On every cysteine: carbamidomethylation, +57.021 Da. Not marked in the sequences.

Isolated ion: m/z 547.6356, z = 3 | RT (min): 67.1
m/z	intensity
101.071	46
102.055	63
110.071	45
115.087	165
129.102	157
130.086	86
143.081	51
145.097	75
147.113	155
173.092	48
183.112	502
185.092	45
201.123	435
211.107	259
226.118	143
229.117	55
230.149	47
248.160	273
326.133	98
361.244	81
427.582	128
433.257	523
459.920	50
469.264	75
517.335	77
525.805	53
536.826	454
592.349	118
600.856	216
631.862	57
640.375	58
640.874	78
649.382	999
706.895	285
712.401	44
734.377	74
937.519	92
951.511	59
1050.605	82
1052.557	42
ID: EVDPQGQRTIGVITK
How sure: 99%
Modifications: none; Formula: C70H121N21O24; Precursor error: -2.7 ppm; Bond coverage: 8 of 14; Source protein: Dynamin-1 (DNM1, Q05193); Organism: Homo sapiens; Neutral mass: 1639.885 Da; Order taken from the database: E1-V2, G6-I10, G11-V12
Peaks accounted for: 101.07 (immonium Q), 102.06 (a1), 129.10 (y1-H2O), 130.09 (y1-NH3), 147.11 (y1), 201.12 (a2), 211.11 (b2-H2O), 226.12 (PQ internal), 229.12 (b2), 230.15 (y2-H2O), 248.16 (y2), 326.13 (b3-H2O), 361.24 (y3), 433.26 (y12^3+), 517.34 (y5), 536.83 (y10^2+), 600.86 (y11^2+), 640.38 (y12-H2O^2+), 640.87 (y12-NH3^2+), 649.38 (y12^2+), 706.90 (y13^2+)

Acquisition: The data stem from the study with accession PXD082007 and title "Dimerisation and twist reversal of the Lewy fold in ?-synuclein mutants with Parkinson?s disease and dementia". Material from Homo sapiens was analysed. The peptides result from digestion with trypsin. Note that fragmentation was by HCD.